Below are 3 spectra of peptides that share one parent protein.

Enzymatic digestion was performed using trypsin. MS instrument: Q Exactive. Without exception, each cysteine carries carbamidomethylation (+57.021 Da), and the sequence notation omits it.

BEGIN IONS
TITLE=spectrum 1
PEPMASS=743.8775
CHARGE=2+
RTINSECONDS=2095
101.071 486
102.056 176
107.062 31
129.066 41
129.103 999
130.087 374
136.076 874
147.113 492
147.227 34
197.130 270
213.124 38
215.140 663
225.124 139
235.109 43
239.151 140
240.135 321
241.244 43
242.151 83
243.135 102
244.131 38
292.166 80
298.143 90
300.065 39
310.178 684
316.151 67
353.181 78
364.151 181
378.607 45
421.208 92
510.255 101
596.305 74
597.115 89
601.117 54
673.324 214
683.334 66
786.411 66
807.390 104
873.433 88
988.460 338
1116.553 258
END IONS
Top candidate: ELQKDSLYAEYK
Estimated confidence: 0.99
Fragment ions:
y1 +K: 147.11
y2 +Y: 310.18
y4 +AE: 510.26
y5 +Y: 673.32
y6 +L: 786.41
y7 +S: 873.43
y8 +D: 988.46
y9 +K: 1116.55
b2 +EL: 243.14
y1-H2O: 129.10
y1-NH3: 130.09
y2-H2O: 292.17
y3-H2O: 421.21
b2-H2O: 225.12
b3-H2O: 353.18
b5-H2O: 596.31
b6-H2O: 683.33
a1: 102.06
a2: 215.14
int(YA): 235.11
int(LQ): 242.15
int(KD): 244.13
int(DSL-H2O): 298.14
int(DSL): 316.15
int(YAE): 364.15
imm Q: 101.07
imm Y: 136.08

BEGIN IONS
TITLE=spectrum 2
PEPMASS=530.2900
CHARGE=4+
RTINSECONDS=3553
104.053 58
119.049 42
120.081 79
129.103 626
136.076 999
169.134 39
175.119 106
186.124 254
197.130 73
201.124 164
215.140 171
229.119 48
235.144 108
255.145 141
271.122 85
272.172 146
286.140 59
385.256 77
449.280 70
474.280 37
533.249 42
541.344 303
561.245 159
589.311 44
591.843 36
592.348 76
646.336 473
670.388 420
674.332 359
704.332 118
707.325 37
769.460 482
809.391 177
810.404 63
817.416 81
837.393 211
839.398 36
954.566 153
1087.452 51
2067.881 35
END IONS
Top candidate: MREGSIYVDLGKVEGVLPR
Estimated confidence: 0.99
Fragment ions:
y1 +R: 175.12
y2 +P: 272.17
y3 +L: 385.26
y5 +GV: 541.34
y6 +E: 670.39
y7 +V: 769.46
y8(2+) +K: 449.28
y9 +G: 954.57
y11(2+) +DL: 591.84
b5: 561.25
b6 +I: 674.33
b7 +Y: 837.39
y2-NH3: 255.15
b2-NH3: 271.12
a5: 533.25
a6: 646.34
int(GK): 186.12
int(SI): 201.12
int(DL): 229.12
int(DLG): 286.14
imm M: 104.05
imm Y: 136.08
Likely co-fragmented peptide: EIIDDWIR, charge 2, m/z 530.28; its peaks: y3 474.28, y4 589.31, y5 704.33, y6 817.42

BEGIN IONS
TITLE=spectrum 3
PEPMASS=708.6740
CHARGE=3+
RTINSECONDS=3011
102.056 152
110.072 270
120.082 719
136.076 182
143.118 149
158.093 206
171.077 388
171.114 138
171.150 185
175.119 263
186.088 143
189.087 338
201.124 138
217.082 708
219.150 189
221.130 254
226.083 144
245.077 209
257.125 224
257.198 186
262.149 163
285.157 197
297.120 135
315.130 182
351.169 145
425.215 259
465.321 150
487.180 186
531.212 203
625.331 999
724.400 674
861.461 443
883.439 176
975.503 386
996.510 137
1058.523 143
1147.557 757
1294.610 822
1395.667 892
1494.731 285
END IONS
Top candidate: TDENAVVTFGDNHVSIYSR
Estimated confidence: 0.99
Fragment ions:
y1 +R: 175.12
y2 +S: 262.15
y3 +Y: 425.22
y5 +SI: 625.33
y6 +V: 724.40
y7 +H: 861.46
y8 +N: 975.50
y10 +GD: 1147.56
y11 +F: 1294.61
y12 +T: 1395.67
y13 +V: 1494.73
b2 +TD: 217.08
y1-NH3: 158.09
a2: 189.09
int(AV-CO): 143.12
int(AV): 171.11
int(NA): 186.09
int(VT): 201.12
int(DE): 245.08
int(NAV): 285.16
int(ENA-H2O): 297.12
int(ENA): 315.13
imm E: 102.06
imm H: 110.07
imm F: 120.08
imm Y: 136.08

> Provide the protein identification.
Transcription termination/antitermination protein NusA (nusA, A0A0B7GWF1, Treponema phagedenis).

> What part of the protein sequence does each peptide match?
TDENAVVTFGDNHVSIYSR (41-59), ELQKDSLYAEYK (118-129), MREGSIYVDLGKVEGVLPR (143-161).

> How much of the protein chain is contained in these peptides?
Residue count: 50 covered of 488 total (10%).